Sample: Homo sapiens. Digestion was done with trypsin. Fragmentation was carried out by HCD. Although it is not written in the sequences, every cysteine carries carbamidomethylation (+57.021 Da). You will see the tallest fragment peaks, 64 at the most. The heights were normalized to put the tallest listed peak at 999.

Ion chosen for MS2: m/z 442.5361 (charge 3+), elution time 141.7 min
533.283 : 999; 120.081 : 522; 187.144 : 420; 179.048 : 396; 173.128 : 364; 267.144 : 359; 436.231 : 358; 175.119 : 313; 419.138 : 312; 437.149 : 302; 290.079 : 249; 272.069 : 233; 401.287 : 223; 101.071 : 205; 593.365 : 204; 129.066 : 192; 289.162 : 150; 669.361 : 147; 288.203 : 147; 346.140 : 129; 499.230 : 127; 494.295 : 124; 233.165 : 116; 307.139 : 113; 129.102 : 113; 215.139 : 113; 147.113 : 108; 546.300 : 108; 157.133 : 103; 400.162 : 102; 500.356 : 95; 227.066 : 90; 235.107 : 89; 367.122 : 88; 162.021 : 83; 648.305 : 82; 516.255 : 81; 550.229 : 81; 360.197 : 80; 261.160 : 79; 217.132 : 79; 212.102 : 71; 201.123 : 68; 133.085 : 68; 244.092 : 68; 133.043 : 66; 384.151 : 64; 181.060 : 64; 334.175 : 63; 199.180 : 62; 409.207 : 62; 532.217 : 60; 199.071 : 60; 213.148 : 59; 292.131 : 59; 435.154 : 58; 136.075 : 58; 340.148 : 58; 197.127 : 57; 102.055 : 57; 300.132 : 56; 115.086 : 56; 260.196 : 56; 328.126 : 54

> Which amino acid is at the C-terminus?
Arginine (R)

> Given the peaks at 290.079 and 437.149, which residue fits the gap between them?
The match is phenylalanine (F): gap 147.070, residue mass 147.068.

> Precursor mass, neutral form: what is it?
Neutral mass = 3 × (m/z − 1.00728) = 1324.586 Da.

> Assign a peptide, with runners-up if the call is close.
- ECFLQDPFNR, probability 0.99

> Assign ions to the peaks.
y4 (533.283); imm. F (120.081); y4^2+ (267.144); y3 (436.231); y1 (175.119); b3-H2O (419.138); b3 (437.149); b2 (290.079); b2-H2O (272.069); imm. Q (101.071); y2 (289.162); int FL-CO (233.165); y5 (648.305); y4-NH3 (516.255); b4 (550.229); int FL (261.160); int QD (244.092); imm. C(cam) (133.043); b4-H2O (532.217); a1 (102.055)

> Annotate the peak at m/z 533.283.
The ion y4 accounts for m/z 533.283: the last 4 residues (PFNR), charge 1+.

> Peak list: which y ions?
y1, y2, y3, y4 and y5.

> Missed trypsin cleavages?
No site was missed.